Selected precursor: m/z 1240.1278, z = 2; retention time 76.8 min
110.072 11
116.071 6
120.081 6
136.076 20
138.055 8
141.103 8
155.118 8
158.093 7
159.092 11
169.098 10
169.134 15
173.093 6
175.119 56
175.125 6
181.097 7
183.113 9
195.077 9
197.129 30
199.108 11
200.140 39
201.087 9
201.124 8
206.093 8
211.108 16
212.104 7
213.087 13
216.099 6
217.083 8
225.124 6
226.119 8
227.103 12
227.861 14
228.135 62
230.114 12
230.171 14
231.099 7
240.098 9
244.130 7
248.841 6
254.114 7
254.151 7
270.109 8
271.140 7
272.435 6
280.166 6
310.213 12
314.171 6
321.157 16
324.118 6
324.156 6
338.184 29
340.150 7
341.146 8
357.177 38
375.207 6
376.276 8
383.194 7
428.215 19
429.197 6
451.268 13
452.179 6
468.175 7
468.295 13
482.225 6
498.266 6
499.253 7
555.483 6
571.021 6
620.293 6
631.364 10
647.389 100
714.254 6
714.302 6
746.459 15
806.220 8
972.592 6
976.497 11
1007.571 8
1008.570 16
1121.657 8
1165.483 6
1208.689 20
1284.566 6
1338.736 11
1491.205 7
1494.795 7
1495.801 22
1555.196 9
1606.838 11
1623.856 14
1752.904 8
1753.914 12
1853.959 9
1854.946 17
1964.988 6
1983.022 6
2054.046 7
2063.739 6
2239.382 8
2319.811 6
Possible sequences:
- NLEAAQTEQGTESINFVPVIYR (98%)
Chemical formula: C109H171N29O37
Monoisotopic mass: 2478.2391 Da
Share of listed intensity explained: 41%
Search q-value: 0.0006
Protein: AFG3 like matrix AAA peptidase subunit 2, isoform A (Afg3l2, Q8T4G5)
Stretches of unproven order: N1-L2, Q6-Q9, G10-I14, N15-F16, P18-V19
Annotation:
- 120.081: immonium F
- 136.076: immonium Y
- 158.093: y1-NH3
- 175.119: y1
- 200.140: a2
- 211.108: b2-NH3
- 228.135: b2
- 271.140: internal-AAQ
- 310.213: internal-PVI
- 314.171: internal-LEA
- 321.157: y2-NH3
- 338.184: y2
- 340.150: b3-NH3
- 357.177: b3
- 428.215: b4
- 451.268: y3
- 482.225: b5-NH3
- 499.253: b5
- 647.389: y5
- 746.459: y6
- 1007.571: y8
- 1494.795: y13

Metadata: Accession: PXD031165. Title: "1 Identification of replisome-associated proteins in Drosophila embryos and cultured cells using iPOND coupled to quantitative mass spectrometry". Sample from Drosophila melanogaster. Sample conditions: extract: iPOND streptavidin pull-down of EdU-labelled nascent chromatin; multiplexed conditions: EdU pulse and thymidine chase replicates. The proteins were cleaved with trypsin. Fragmentation technique: HCD.